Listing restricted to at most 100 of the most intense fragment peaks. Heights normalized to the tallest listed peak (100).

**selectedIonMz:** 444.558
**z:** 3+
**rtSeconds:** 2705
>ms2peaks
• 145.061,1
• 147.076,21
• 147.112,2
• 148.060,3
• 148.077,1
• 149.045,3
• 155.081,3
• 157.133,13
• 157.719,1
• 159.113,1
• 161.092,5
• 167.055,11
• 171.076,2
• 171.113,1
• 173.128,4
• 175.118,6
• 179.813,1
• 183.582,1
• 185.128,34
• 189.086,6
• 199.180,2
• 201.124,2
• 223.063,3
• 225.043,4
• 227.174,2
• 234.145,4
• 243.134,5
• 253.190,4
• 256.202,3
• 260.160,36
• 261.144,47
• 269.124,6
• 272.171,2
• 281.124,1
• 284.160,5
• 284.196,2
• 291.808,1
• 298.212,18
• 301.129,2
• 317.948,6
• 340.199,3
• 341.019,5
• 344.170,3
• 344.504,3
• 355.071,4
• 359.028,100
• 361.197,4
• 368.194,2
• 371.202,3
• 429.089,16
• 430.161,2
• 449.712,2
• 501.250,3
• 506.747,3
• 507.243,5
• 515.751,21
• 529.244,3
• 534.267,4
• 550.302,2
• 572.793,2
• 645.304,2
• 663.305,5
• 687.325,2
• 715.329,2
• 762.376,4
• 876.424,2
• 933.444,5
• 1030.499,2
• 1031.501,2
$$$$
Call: TSIPGNVEYHSK [0.99]
Mods: none; Intensity explained: 18%; Bond coverage: 10 of 11
Ions assigned: y1 +K 147.11, y2 +S 234.15, y3 +H 371.20, y4 +Y 534.27, y5 +E 663.31, y6 +V 762.38, y7 +N 876.42, y8 +G 933.44, y9 +P 1030.50, y9^2 515.75, y9^3 344.17, b2 +TS 189.09, y5-H2O 645.30, y9-H2O^2 506.75, y9-NH3^2 507.24, b2-H2O 171.08, b3-H2O 284.16, a2 161.09, y9^3+i 344.50, y9+i 1031.50

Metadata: The origin of the sample is Arabidopsis thaliana. Peptides were produced with trypsin as the protease.